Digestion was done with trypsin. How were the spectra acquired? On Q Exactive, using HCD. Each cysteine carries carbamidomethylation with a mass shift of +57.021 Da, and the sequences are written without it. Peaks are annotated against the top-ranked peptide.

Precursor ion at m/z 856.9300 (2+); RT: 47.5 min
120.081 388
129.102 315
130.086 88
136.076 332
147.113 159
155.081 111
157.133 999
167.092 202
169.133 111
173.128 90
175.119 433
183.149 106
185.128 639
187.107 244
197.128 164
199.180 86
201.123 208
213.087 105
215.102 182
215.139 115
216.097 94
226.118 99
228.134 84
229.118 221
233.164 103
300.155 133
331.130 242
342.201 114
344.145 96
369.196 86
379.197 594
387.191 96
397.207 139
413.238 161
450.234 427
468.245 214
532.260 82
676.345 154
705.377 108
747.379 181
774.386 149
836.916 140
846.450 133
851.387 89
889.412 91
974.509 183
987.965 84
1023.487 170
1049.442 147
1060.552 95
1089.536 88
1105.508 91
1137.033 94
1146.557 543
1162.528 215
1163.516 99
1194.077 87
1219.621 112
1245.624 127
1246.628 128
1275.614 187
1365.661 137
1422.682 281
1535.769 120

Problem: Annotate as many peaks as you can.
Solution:
m/z 379.197: b4-H2O
m/z 1146.557: y12
m/z 175.119: y1
m/z 450.234: b5-H2O
m/z 468.245: b5
m/z 974.509: y10
m/z 747.379: y7
m/z 197.128: a2
m/z 676.345: y6
m/z 397.207: b4
m/z 846.450: y8
m/z 1246.628: y13 iso1
m/z 1245.624: y13
m/z 1089.536: y11
m/z 228.134: int. AVG

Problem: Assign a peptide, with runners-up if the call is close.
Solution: [Gln->pyro-Glu]-QIATAVGDGAVAGIMAER - probable, 90%

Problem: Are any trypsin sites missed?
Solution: None were missed.

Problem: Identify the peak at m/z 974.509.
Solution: The annotation at m/z 974.509 is y10, which stands for the last 10 residues (GAVAGIMAER), charge 1+.

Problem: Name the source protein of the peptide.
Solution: Thioredoxin reductase (Cthe_1946, A3DGT5, Acetivibrio thermocellus), residues 403 to 420.

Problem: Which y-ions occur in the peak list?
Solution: y1, y6, y7, y8, y10, y11, y12 and y13.